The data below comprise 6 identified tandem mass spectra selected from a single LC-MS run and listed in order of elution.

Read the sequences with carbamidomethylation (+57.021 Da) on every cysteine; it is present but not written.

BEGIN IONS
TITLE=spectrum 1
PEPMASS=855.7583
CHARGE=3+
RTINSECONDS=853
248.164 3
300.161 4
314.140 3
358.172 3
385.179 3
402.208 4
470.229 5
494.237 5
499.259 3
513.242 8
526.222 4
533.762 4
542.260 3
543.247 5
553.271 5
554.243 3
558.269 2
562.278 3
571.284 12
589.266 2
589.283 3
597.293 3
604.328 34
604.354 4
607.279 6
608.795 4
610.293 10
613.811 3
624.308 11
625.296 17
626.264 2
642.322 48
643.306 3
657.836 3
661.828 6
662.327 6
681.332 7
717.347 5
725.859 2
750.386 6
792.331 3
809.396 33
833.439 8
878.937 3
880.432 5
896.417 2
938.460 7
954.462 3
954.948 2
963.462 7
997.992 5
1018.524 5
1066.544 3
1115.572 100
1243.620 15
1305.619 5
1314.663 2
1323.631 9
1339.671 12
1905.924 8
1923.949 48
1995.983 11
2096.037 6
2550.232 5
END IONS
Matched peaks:
  248.164 y2 +TK
  604.328 y6
  833.439 y8 +TQ
  1018.524 y10 +GQ
  1115.572 y11 +P
  1243.620 y12 +Q
  1314.663 y13 +A
  657.836 y13++
  750.386 y15++ +GQ
  1923.949 y19
  997.992 y20++ +A
  2096.037 y21 +T
  470.229 b5
  571.284 b6 +T
  642.322 b7 +A
  938.460 b10 +PAQ
  1066.544 b11 +Q
  613.811 y12-NH3++
  1905.924 y19-H2O
  553.271 b6-H2O
  624.308 b7-H2O
  625.296 b7-NH3
  1305.619 b14-NH3
  358.172 internal QTQ
  610.293 internal PAQQGQ
Candidates, best first:
  VNAGQTAPAQQGQAQPGQTQPGTTTK (90%)

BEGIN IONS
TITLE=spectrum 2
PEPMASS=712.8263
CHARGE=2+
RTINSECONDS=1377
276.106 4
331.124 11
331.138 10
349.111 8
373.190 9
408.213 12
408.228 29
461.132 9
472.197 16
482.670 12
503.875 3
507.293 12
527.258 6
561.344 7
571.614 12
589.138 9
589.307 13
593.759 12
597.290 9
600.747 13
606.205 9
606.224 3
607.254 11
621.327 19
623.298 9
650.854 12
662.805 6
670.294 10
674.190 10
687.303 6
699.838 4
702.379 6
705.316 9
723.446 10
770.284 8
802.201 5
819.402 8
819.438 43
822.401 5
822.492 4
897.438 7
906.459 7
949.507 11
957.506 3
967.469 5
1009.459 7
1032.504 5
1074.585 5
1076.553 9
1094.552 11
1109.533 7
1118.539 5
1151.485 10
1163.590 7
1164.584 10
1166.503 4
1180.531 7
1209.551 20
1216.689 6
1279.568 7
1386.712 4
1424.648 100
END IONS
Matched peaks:
  561.344 y5
  1076.553 y10
  1163.590 y11 +S
  1151.485 b11
  1164.584 y11 iso1
Candidates, best first:
  NM[+15.9949]SPMSAESTVVR (90%)

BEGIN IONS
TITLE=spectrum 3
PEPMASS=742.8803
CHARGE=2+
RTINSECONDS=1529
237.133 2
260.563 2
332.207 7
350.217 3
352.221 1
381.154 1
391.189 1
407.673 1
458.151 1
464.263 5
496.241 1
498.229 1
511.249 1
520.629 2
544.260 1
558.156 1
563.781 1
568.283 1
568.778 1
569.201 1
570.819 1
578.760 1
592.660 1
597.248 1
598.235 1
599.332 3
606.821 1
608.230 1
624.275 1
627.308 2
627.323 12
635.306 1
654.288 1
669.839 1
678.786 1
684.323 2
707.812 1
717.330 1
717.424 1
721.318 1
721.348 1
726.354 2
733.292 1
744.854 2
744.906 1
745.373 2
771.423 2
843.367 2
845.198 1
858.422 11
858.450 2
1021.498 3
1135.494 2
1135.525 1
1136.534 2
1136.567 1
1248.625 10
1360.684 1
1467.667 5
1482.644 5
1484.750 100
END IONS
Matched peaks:
  858.422 y7
  1021.498 y8 +Y
  511.249 y8++
  1135.525 y9 +N
  568.283 y9++
  1248.625 y10 +L
  237.133 b2 +HV
  350.217 b3 +L
  464.263 b4 +N
  627.323 b5 +Y
  332.207 b3-H2O
  599.332 a5
  1484.750 p
  1136.534 y9 iso1
Candidates, best first:
  HVLNYPSIEQER (90%)

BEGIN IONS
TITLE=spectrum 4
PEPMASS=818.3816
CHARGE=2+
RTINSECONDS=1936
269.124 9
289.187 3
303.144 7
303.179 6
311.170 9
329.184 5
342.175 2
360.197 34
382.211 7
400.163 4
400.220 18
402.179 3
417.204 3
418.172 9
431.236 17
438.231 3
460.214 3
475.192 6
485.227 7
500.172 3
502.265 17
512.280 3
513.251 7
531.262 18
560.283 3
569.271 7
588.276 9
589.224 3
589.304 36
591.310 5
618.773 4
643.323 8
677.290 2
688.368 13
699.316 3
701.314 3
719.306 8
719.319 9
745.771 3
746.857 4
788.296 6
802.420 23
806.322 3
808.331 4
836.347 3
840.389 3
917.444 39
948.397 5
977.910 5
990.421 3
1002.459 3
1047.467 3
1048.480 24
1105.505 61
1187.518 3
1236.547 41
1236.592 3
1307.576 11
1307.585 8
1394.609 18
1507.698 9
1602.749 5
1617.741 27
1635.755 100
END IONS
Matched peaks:
  303.179 y3 +AGR
  360.197 y4 +G
  431.236 y5 +A
  502.265 y6 +A
  589.304 y7 +S
  688.368 y8 +V
  802.420 y9 +N
  917.444 y10 +D
  1048.480 y11 +M
  1105.505 y12 +G
  1236.547 y13 +M
  618.773 y13++
  1307.585 y14 +A
  1394.609 y15 +S
  1507.698 y16 +L
  329.184 b4
  400.220 b5 +A
  531.262 b6 +M
  588.276 b7 +G
  719.319 b8 +M
  948.397 b10 +DN
  1047.467 b11 +V
  311.170 b4-H2O
  382.211 b5-H2O
  513.251 b6-H2O
  701.314 b8-H2O
  1187.518 b13-H2O
  560.283 a7
  1635.755 p
Candidates, best first:
  GALSAMGMDNVSAAGAGR (99%)

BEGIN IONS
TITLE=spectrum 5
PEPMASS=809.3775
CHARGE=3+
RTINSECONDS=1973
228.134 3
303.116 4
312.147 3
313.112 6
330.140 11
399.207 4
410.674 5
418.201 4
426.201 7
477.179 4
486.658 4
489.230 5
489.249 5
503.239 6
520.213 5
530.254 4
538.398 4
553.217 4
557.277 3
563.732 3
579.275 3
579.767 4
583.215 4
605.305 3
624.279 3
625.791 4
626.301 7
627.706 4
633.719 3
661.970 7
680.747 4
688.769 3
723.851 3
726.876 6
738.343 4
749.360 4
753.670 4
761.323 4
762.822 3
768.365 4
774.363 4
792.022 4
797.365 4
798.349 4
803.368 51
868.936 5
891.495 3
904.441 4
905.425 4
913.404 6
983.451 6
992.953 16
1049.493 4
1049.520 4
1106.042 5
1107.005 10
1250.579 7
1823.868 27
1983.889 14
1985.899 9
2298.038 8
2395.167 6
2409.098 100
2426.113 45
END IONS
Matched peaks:
  489.249 y4
  557.277 y10++
  1250.579 y11 +H
  625.791 y11++
  868.936 y15++
  1823.868 y16 +S
  1983.889 y17 +C
  2298.038 y20 +SNL
  330.140 b3 +QSN
  983.451 y17-H2O++
  313.112 b3-NH3
  426.201 b4-NH3
  803.368 p-H2O+++
  2426.113 p
Candidates, best first:
  QSNLCSEIMLHTGTDHLGQER (90%)

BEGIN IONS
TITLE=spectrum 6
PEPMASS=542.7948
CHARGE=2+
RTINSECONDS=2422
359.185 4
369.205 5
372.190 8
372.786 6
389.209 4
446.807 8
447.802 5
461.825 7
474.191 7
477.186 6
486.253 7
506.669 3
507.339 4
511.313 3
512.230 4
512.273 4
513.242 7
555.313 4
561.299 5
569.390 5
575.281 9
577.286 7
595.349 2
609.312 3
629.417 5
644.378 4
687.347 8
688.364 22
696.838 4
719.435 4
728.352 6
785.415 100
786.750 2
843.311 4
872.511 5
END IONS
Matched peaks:
  389.209 y3 +DVR
  575.281 y5 +GE
  688.364 y6 +L
  785.415 y7 +P
  486.253 y8++ +W
  372.190 y3-NH3
Candidates, best first:
  LWPLGEDVR (99%)

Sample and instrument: Origin (species): Caulobacter vibrioides NA1000. Proteins were cut into peptides with trypsin. The spectra were recorded on timsTOF Pro.